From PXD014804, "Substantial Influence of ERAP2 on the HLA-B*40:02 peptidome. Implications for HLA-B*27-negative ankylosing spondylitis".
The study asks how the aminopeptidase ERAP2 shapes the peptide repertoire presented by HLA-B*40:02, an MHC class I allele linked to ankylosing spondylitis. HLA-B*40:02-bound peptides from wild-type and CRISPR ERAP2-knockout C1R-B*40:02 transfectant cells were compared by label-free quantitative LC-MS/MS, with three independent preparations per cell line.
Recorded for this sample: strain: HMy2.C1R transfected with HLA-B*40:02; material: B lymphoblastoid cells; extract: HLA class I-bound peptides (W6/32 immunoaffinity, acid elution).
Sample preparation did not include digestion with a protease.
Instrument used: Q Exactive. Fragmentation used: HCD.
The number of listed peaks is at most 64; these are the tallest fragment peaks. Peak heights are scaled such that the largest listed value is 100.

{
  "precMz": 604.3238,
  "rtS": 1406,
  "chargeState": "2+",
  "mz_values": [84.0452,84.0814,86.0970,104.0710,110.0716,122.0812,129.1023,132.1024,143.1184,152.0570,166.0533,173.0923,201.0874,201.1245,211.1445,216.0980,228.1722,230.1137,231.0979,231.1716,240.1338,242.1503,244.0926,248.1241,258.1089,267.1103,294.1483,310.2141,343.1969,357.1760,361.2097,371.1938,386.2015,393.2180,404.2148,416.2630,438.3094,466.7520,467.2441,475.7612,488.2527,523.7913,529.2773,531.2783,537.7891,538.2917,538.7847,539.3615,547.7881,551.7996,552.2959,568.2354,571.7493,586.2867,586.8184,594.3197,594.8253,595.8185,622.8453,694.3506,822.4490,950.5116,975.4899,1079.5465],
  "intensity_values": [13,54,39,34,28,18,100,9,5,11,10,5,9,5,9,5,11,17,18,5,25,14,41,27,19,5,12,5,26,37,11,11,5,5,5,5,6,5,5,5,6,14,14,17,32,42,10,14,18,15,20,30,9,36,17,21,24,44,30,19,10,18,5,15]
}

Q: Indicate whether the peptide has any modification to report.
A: No, none.

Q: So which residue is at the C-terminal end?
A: Leucine or isoleucine [L/I].

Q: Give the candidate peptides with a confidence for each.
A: KEQKYDRQL (99%)

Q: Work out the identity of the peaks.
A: 132.1024 y1 | 416.2630 y3 | 531.2783 y4 | 694.3506 y5 | 822.4490 y6 | 950.5116 y7 | 475.7612 y7²⁺ | 1079.5465 y8 | 386.2015 b3 | 538.7847 b8²⁺ | 242.1503 y2-H2O | 466.7520 y7-H2O²⁺ | 467.2441 y7-NH3²⁺ | 240.1338 b2-H2O | 595.8185 precursor-NH3²⁺ | 84.0452 Imm-E-H2O | 84.0814 Imm-K-NH3 | 86.0970 Imm-L/I

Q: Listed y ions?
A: y1, y3, y4, y5, y6, y7 and y8.

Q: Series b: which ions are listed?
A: b3 and b8.

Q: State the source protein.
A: NEDD8-activating enzyme E1 regulatory subunit (NAE1, Q13564), residues 9 to 17.

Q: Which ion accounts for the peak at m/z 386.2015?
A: That's b3 at m/z 386.2015, in other words the first 3 residues (KEQ), charge 1+.